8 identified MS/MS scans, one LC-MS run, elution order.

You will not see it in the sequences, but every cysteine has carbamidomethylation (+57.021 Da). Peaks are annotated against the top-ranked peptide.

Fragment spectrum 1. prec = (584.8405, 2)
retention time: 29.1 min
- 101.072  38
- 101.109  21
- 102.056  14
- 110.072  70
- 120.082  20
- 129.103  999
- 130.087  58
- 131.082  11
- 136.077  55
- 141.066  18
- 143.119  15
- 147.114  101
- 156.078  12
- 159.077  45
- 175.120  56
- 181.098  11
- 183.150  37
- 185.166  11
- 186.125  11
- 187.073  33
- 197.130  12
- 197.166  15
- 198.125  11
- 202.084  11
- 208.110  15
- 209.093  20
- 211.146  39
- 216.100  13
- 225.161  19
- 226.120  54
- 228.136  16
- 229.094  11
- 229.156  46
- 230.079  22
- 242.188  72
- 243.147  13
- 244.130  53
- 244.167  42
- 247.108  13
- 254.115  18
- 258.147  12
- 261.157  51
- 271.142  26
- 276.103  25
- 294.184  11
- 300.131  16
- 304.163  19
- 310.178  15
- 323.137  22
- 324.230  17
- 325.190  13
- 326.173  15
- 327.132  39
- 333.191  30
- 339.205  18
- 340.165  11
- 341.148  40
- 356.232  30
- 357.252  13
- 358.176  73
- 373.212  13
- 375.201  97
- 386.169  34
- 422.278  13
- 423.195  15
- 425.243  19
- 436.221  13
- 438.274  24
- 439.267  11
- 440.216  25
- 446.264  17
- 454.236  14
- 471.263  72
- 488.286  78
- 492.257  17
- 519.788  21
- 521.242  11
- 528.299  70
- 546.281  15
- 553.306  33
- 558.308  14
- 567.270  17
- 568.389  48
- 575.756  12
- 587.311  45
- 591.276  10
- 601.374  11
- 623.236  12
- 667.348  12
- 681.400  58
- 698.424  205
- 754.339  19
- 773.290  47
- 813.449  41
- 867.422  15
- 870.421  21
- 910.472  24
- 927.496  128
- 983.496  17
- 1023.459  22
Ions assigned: 101.109: immonium K, 129.103: y1-H2O, 130.087: y1-NH3, 147.114: y1, 225.161: b2-NH3, 242.188: b2, 243.147: y2-H2O, 244.130: y2-NH3, 261.157: y2, 324.230: int. PIL, 326.173: int. DPI, 327.132: int. NDP, 339.205: b3-NH3, 356.232: b3, 358.176: y3-NH3, 375.201: y3, 438.274: int. PILN, 440.216: int. NDPI, 454.236: b4-NH3, 471.263: b4, 488.286: y4, 519.788: y9-NH3(2+), 528.299: y9(2+), 601.374: y5, 681.400: b6, 698.424: y6, 813.449: y7, 910.472: y8-NH3, 927.496: y8
Candidate peptides: {"IKNDPILNNK": "high, 99%"}

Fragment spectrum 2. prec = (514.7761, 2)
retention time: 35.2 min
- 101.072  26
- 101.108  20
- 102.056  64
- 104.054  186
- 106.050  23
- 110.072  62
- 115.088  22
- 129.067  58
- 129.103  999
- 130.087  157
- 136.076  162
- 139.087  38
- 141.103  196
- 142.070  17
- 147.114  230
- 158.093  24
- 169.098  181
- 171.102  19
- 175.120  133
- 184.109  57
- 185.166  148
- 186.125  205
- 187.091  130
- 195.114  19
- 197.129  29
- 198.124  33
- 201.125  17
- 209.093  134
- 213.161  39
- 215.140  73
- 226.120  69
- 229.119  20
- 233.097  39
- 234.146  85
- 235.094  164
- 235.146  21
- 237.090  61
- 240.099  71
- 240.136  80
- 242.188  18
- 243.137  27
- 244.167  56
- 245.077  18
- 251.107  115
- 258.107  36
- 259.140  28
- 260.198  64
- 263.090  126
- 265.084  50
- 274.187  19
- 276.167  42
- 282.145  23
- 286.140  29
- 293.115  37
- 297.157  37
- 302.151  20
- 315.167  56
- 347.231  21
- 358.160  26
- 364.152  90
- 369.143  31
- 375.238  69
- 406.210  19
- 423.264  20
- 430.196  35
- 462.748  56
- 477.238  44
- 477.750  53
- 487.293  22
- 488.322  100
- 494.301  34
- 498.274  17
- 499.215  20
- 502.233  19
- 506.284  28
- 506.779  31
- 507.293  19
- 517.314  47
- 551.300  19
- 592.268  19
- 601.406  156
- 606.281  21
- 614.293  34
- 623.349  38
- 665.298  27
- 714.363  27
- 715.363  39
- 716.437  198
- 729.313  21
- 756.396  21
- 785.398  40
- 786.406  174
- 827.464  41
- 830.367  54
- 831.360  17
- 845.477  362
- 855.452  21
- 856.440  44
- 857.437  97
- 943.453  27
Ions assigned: 101.108: immonium K, 102.056: immonium E, 129.103: y1-H2O, 130.087: y1-NH3, 136.076: immonium Y, 147.114: y1, 226.120: b2-NH3, 242.188: y2-H2O, 260.198: y2, 406.210: b3, 423.264: y3, 494.301: y4, 623.349: y5, 786.406: y6
Candidate peptides: {"NKYEAYLK": "fairly high, 90%"}

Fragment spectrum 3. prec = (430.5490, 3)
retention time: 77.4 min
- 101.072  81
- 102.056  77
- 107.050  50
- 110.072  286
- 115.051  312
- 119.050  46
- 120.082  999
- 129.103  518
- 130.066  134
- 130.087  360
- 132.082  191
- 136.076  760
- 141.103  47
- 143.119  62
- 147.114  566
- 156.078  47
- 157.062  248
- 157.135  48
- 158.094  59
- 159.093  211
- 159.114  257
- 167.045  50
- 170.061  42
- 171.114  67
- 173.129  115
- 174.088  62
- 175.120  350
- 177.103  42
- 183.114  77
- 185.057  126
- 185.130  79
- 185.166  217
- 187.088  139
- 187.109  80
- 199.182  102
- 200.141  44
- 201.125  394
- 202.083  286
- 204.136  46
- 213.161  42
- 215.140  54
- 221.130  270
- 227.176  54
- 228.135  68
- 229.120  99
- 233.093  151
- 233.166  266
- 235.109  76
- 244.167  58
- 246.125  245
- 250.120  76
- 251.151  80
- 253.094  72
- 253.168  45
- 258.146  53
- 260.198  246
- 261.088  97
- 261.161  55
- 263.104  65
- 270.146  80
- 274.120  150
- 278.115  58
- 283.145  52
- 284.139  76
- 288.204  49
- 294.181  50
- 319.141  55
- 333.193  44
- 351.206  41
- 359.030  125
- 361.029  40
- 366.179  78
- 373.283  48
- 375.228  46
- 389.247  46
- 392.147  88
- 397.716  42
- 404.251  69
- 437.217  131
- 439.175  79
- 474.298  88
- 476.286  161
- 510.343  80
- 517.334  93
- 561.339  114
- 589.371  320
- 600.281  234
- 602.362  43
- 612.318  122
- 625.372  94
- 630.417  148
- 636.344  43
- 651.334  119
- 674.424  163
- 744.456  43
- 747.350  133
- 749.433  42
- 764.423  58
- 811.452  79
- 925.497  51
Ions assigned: 110.072: immonium H, 129.103: y1-H2O, 130.087: y1-NH3, 136.076: immonium Y, 147.114: y1, 159.093: immonium W, 174.088: a2, 185.057: b2-NH3, 202.083: b2, 260.198: y2, 366.179: int. DHL, 373.283: y3, 397.716: y6-NH3(2+), 439.175: int. WDH, 510.343: y4, 625.372: y5, 811.452: y6, 925.497: y7
Candidate peptides: {"SNYNWDHLLK": "high, 99%"}

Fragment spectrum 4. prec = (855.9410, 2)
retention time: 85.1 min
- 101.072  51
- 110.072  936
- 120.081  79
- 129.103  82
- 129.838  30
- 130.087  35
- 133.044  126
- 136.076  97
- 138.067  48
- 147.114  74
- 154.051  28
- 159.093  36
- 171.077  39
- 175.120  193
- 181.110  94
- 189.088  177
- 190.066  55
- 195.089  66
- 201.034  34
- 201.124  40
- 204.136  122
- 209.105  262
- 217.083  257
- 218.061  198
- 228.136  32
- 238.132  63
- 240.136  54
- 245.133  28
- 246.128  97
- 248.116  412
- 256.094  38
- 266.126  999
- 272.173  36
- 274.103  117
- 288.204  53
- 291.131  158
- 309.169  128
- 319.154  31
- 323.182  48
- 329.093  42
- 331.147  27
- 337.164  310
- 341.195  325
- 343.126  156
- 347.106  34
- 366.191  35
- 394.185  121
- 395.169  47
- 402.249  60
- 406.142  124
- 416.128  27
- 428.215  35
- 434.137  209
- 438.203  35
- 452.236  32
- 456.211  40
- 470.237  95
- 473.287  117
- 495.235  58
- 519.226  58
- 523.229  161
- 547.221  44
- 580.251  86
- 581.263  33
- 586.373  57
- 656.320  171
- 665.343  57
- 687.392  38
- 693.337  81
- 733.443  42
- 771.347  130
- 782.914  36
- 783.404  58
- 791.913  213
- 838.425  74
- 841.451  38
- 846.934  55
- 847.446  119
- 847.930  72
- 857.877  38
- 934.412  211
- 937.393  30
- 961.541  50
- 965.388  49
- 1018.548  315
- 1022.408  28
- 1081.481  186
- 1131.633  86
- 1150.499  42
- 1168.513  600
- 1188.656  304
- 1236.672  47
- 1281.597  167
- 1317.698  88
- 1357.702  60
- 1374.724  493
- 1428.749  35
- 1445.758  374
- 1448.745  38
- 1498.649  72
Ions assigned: 101.072: a2, 110.072: immonium H, 120.081: immonium F, 175.120: y1, 181.110: int. AH-CO, 209.105: int. AH, 228.136: int. NI, 238.132: a3, 248.116: b3-H2O, 266.126: b3, 288.204: y2, 309.169: a4, 319.154: b4-H2O, 337.164: b4, 366.191: a5, 394.185: b5, 395.169: int. HAGE, 402.249: y3, 473.287: y4, 495.235: a6, 523.229: b6, 580.251: b7, 586.373: y5, 665.343: a8, 693.337: b8, 733.443: y6, 782.914: y15-H2O(2+), 783.404: y15-NH3(2+), 791.913: y15(2+), 846.934: precursor-H2O(2+), 1018.548: y9, 1131.633: y10, 1188.656: y11, 1317.698: y12, 1357.702: y13-NH3, 1374.724: y13, 1445.758: y14
Candidate peptides: {"GAHAGEGLGNNFLANIR": "high, 99%"}

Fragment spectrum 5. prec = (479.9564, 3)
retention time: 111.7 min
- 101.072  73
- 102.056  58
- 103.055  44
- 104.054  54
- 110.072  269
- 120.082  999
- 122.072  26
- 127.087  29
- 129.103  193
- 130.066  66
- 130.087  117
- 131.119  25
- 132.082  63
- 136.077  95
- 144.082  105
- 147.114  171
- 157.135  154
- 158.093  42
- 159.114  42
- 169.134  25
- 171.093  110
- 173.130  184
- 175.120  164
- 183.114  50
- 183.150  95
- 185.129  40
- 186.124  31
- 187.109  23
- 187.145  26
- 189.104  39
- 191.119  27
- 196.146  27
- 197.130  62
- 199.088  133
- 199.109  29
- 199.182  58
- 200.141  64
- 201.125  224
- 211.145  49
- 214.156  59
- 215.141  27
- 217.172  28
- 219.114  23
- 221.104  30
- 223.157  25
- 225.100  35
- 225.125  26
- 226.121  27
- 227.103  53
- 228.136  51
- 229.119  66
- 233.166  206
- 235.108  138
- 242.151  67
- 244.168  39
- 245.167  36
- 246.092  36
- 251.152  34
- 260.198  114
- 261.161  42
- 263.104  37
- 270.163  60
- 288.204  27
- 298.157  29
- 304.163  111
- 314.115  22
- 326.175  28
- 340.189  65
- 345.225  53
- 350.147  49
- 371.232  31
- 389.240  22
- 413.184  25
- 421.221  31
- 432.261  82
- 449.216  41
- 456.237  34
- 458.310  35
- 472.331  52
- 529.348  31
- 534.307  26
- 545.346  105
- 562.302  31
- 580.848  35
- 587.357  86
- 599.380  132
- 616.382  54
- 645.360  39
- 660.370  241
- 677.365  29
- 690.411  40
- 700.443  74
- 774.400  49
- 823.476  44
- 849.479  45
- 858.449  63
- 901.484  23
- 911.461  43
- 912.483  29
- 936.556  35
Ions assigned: 101.072: immonium Q, 102.056: immonium E, 110.072: immonium H, 120.082: immonium F, 129.103: y1-H2O, 130.087: y1-NH3, 147.114: y1, 233.166: a2, 260.198: y2, 261.161: b2, 340.189: int. PIE, 371.232: y3-H2O, 389.240: y3, 599.380: y5, 823.476: y7, 936.556: y8
Candidate peptides: {"FLQLLSHPIELK": "high, 99%"}

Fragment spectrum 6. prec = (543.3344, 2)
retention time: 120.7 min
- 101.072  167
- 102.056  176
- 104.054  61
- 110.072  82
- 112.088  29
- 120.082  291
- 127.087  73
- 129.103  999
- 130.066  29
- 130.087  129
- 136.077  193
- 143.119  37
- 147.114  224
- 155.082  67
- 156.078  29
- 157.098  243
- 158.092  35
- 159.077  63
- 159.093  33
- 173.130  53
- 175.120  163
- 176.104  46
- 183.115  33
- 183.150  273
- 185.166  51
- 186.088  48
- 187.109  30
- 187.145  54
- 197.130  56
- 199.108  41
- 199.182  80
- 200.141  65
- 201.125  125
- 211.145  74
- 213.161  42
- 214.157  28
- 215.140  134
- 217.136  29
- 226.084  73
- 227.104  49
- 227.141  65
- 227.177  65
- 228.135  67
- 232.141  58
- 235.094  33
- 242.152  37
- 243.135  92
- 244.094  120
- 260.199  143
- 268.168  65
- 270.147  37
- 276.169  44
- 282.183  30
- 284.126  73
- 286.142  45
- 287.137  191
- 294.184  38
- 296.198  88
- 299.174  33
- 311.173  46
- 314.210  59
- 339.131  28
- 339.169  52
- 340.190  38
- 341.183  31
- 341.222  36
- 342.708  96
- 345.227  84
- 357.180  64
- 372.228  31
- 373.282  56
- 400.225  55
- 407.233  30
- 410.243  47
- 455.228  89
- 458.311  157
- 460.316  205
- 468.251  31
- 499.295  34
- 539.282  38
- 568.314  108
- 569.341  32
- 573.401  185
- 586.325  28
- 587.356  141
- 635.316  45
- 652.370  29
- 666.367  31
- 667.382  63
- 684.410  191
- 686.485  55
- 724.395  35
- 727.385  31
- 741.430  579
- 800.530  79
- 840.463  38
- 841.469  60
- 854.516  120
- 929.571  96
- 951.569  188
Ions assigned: 102.056: immonium E, 129.103: a2, 130.087: y1-NH3, 147.114: y1, 157.098: b2, 260.199: y2, 286.142: b3, 296.198: int. IIS-H2O, 314.210: int. IIS, 339.169: int. ENI-H2O, 341.222: int. NII, 357.180: int. ENI, 373.282: y3, 460.316: y4, 573.401: y5, 686.485: y6, 800.530: y7, 929.571: y8
Candidate peptides: {"GVENIISLIK": "high, 99%"}

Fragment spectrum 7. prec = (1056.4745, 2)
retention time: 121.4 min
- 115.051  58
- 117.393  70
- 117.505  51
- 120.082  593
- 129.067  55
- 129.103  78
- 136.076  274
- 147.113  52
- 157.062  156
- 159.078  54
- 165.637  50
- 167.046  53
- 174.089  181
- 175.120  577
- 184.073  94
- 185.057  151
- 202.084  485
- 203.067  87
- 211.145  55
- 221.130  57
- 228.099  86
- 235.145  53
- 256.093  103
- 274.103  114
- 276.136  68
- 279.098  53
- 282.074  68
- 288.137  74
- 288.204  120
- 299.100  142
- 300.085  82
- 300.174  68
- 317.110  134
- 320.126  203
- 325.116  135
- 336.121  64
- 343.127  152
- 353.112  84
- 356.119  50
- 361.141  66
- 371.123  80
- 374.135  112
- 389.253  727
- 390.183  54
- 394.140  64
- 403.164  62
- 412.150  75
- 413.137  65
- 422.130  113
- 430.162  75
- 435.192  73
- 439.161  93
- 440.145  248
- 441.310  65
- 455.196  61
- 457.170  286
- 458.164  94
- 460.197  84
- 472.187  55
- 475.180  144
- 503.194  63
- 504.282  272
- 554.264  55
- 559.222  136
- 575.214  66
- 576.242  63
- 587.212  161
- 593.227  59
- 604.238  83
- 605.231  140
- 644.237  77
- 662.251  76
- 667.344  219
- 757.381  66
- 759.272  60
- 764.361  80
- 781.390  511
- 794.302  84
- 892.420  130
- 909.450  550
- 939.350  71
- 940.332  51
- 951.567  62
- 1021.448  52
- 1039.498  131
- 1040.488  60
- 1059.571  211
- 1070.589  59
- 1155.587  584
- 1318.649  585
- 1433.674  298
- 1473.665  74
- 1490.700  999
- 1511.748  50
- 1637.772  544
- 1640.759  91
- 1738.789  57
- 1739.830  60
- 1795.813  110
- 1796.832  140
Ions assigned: 120.082: immonium F, 136.076: immonium Y, 159.078: int. GT, 174.089: a2, 175.120: y1, 184.073: b2-H2O, 185.057: b2-NH3, 202.084: b2, 203.067: int. SD, 256.093: int. DGT-H2O, 274.103: int. DGT, 276.136: int. FQ, 279.098: int. DY, 288.204: y2, 299.100: b3-H2O, 300.085: b3-NH3, 317.110: b3, 320.126: int. FGD, 336.121: int. GDY, 356.119: b4-H2O, 374.135: b4, 389.253: y3, 435.192: int. GDYV, 457.170: b5-H2O, 475.180: b5, 504.282: y4, 604.238: b6-H2O, 662.251: b7-NH3, 667.344: y5, 764.361: y6-NH3, 781.390: y6, 794.302: b8, 892.420: y7-NH3, 909.450: y7, 939.350: b9-H2O, 940.332: b9-NH3, 1039.498: y8-NH3, 1155.587: y9, 1318.649: y10, 1433.674: y11, 1473.665: y12-NH3, 1490.700: y12, 1637.772: y13
Candidate peptides: {"NSDGTFGDYVFQNYDTIR": "high, 99%"}

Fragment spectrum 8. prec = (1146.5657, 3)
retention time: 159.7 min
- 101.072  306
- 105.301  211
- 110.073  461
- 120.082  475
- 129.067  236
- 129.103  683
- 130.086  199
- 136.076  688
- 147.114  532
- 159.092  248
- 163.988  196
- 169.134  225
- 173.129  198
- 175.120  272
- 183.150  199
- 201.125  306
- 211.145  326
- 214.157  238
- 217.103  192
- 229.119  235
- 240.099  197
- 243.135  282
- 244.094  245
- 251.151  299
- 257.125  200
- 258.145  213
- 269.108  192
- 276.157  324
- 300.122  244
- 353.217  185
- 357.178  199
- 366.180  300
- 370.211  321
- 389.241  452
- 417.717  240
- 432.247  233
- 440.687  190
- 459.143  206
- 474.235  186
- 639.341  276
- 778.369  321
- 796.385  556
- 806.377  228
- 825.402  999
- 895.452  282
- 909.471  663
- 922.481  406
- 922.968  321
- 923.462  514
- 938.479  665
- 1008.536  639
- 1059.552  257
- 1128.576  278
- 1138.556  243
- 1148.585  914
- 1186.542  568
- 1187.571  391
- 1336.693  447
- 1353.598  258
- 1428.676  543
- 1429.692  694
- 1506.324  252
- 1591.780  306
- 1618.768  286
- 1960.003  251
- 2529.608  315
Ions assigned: 101.072: immonium Q, 110.073: immonium H, 129.103: y1-H2O, 130.086: y1-NH3, 136.076: immonium Y, 147.114: y1, 251.151: b2, 258.145: y2-H2O, 276.157: y2, 357.178: int. IDQ, 366.180: b3, 389.241: y3, 639.341: y5, 778.369: b7-H2O, 796.385: b7, 825.402: y7, 909.471: b8, 938.479: y8, 1008.536: b9, 1336.693: b12, 1429.692: y24(2+)
Candidate peptides: {"IHDITDTLVTNLIDQQCYDQLIGESYIEK": "fairly high, 90%"}

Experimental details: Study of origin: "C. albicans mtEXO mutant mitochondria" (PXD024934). Sample source (organism): Candida albicans. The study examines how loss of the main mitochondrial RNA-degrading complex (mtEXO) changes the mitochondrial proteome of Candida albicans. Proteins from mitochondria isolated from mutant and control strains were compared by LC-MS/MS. Conditions of this sample: material: isolated mitochondria; extract: FASP trypsin digest. The proteins underwent trypsin digestion. Fragmentation by HCD; spectra measured on LTQ Orbitrap Elite.